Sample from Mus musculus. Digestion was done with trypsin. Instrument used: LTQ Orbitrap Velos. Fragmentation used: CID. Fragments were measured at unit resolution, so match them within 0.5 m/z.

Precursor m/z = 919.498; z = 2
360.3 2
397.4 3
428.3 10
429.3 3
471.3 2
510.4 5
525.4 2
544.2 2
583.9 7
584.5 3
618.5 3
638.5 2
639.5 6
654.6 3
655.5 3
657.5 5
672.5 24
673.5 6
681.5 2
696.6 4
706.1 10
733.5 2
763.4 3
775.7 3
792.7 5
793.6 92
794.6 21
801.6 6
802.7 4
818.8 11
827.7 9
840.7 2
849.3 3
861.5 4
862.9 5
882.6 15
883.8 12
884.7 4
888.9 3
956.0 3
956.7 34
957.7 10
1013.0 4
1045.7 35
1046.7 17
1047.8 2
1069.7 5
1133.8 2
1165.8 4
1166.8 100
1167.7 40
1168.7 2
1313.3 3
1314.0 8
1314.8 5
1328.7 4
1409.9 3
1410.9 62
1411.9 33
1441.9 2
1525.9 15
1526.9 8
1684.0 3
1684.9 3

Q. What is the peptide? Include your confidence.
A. LAQDPFPLYPGELLEK(+8.01)
Conf.: 0.99

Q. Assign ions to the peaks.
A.
397.4 → y3
428.3 → b4
429.3 → b4 isotope
510.4 → y4
525.4 → b5
583.9 → y10^2+
639.5 → y5
654.6 → b6-18
657.5 → y11^2+
672.5 → b6
673.5 → b6 isotope
696.6 → y6
706.1 → y12^2+
793.6 → y7
794.6 → y7 isotope
818.8 → y14-18^2+
827.7 → y14^2+
882.6 → b8
956.7 → y8
957.7 → y8 isotope
1045.7 → b9
1046.7 → b9 isotope
1069.7 → y9
1166.8 → y10
1167.7 → y10 isotope
1314.0 → y11
1314.8 → y11 isotope
1328.7 → b12
1410.9 → y12
1411.9 → y12 isotope
1441.9 → b13
1525.9 → y13
1684.0 → b15
1684.9 → b15 isotope